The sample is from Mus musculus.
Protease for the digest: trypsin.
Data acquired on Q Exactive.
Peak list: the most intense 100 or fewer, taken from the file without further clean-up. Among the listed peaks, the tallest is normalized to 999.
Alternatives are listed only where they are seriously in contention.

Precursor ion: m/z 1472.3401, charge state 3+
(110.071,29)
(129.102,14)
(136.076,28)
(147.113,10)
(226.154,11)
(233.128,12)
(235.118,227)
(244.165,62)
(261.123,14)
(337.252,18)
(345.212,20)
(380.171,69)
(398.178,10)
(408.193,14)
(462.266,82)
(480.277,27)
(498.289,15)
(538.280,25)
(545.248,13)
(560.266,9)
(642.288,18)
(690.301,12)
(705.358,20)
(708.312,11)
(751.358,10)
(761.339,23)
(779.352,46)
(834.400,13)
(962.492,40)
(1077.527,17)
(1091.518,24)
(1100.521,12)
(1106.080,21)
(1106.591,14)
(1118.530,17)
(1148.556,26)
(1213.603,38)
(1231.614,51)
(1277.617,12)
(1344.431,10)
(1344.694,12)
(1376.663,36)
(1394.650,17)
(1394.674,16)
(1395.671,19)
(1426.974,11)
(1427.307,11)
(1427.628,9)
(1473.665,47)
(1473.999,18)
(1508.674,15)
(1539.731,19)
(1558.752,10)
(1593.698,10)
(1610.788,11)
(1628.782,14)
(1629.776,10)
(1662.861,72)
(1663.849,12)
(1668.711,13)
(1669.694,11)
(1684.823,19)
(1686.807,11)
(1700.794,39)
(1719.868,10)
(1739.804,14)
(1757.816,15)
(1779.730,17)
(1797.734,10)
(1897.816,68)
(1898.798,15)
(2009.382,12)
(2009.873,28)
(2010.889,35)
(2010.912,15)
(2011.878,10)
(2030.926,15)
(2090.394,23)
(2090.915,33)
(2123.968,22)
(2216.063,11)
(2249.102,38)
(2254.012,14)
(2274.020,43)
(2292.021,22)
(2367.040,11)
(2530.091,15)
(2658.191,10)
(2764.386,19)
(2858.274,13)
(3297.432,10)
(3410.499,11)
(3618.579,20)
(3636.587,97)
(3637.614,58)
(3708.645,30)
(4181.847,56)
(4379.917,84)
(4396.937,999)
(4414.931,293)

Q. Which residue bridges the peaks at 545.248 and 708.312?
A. It works out to 163.064, which fits tyrosine (Y) (residue mass 163.063).

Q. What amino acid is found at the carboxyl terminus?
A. K = lysine.

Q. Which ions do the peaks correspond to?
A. 147.113 [y1 +K], 244.165 [y2 +P], 345.212 [y3 +T], 705.358 [y6 +SC(cam)L], 834.400 [y7 +E], 962.492 [y8 +K], 1077.527 [y9 +D], 1148.556 [y10 +A], 1277.617 [y11 +E], 1508.674 [y13 +C(cam)A], 1668.711 [y14 +C(cam)], 1897.816 [y16 +TQ], 2010.912 [y17 +L], 2123.968 [y18 +I], 2367.040 [y20 +NE], 2530.091 [y21 +Y], 2658.191 [y22 +Q], 2858.274 [y24 +AE], 3297.432 [y27 +LYY], 3636.587 [y30 +PEL], 2009.382 [y33^2 +FYA], 235.118 [b2 +HP], 398.178 [b3 +Y], 545.248 [b4 +F], 708.312 [b5 +Y], 779.352 [b6 +A], 1118.530 [b9 +PEL], 1231.614 [b10 +L], 1394.674 [b11 +Y], 1628.782 [b13 +YA], 1757.816 [b14 +E], 2292.021 [b18], 129.102 [y1-H2O], 226.154 [y2-H2O], 1779.730 [y15-NH3], 3618.579 [y30-H2O], 380.171 [b3-H2O], 690.301 [b5-H2O], 761.339 [b6-H2O], 1100.521 [b9-H2O], 1213.603 [b10-H2O], 1376.663 [b11-H2O], 1539.731 [b12-H2O], 1610.788 [b13-H2O], 1739.804 [b14-H2O], 2030.926 [b16-H2O], 2274.020 [b18-H2O], 751.358 [a6], 408.193 [int PYF], 642.288 [int PYFYA], 110.071 [imm(H)], 136.076 [imm(Y)], 1395.671 [b11+i], 1629.776 [b13+i], 2009.873 [y33^2+i], 3637.614 [y30+i]

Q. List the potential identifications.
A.
  HPYFYAPELLYYAEQYNEILTQC(cam)C(cam)AEADKESC(cam)LTPK	confident

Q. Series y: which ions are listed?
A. y1, y2, y3, y6, y7, y8, y9, y10, y11, y13, y14, y16, y17, y18, y20, y21, y22, y24, y27, y30 and y33.

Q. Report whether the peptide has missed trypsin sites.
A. Yes; the enzyme missed 1, after K29.